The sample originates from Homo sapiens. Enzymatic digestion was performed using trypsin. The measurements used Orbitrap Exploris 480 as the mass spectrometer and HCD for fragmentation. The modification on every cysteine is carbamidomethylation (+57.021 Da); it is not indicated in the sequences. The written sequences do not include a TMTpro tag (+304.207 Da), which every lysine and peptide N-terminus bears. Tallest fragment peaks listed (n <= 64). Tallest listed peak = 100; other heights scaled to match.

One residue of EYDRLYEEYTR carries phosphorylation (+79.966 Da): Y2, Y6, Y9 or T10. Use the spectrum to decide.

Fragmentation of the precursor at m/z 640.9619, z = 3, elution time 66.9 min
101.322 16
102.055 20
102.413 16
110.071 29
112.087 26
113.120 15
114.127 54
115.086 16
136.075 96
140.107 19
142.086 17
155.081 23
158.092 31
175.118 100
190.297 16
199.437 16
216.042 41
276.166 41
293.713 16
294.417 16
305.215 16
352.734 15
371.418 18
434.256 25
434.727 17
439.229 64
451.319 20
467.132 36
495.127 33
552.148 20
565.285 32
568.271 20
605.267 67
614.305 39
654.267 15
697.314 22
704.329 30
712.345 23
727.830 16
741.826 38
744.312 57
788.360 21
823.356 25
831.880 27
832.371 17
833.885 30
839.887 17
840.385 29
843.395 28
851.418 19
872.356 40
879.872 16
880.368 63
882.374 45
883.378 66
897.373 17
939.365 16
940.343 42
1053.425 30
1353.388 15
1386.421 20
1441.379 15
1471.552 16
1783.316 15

The modification lies on Y6, hence EYDRLY[+79.9663]EEYTR. Y6, not Y9, is consistent with y3 at 439.229, y5 at 697.314 and b8²⁺ at 741.826. The assignment to Y6 agrees with y8²⁺ at 605.267, y6 at 940.343 and y7 at 1053.425, while the assignment to Y2 does not. Supporting ion data: y2 at 276.166, y3 at 439.229 and b8²⁺ at 741.826. Fit: Y6, not T10.

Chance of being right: 99%
Explained peaks: immonium E at 102.06, immonium R-NH3 at 112.09, immonium Y at 136.08, y1-NH3 at 158.09, y1 at 175.12, immonium Y(ph) at 216.04, y2 at 276.17, cleaved tag at 305.22, b1 at 434.26, b4²⁺ at 434.73, y3 at 439.23, y4 at 568.27, y8²⁺ at 605.27, y9-NH3²⁺ at 654.27, y5 at 697.31, b3 at 712.35, b8²⁺ at 741.83, y10²⁺ at 744.31, b9²⁺ at 823.36, b4-NH3 at 851.42, y6 at 940.34, y7 at 1053.43